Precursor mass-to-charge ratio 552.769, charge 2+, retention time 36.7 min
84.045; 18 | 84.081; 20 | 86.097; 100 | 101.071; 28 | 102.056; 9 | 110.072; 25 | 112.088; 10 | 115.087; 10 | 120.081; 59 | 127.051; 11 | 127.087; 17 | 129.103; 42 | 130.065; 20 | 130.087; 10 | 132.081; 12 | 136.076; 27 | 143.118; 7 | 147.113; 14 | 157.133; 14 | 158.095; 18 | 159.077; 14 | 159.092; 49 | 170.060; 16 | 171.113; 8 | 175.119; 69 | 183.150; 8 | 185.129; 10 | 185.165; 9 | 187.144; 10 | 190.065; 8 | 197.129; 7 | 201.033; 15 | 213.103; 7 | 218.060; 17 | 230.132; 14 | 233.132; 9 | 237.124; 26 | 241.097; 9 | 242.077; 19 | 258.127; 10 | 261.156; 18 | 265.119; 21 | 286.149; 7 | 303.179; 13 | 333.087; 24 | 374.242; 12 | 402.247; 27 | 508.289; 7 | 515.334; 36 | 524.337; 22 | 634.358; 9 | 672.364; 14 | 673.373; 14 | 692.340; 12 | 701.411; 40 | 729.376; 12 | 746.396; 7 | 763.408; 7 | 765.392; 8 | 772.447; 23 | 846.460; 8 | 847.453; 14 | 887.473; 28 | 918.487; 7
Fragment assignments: imm L/I 86.097, y1 175.119, imm W 159.092, y5 701.411, y4 515.334, y7 887.473, imm Q 101.071, y3 402.247, b3 333.087, y6 772.447, y1-17 158.095, imm Q-17 84.045, b2 218.060, y2 303.179, imm R-17 112.088, a2 190.065, y2-17 286.149
Best match: GC(cam)DAWIVQR - near certain, 99%
Modifications: carbamidomethylation on C2
Intensity explained: 43%
From protein: Methyltransferase (OGH68_20180, A0ABY6I9M4)
Residues: 296-304
Protein's organism: Streptomyces peucetius
Order taken from the database: G1-C2

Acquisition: organism=Streptomyces peucetius subsp. caesius. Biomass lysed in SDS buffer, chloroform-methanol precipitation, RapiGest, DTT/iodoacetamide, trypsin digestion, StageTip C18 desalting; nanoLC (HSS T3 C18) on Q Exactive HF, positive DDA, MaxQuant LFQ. The peptides come from proteins digested with trypsin. Run on Q Exactive HF, fragmented with HCD.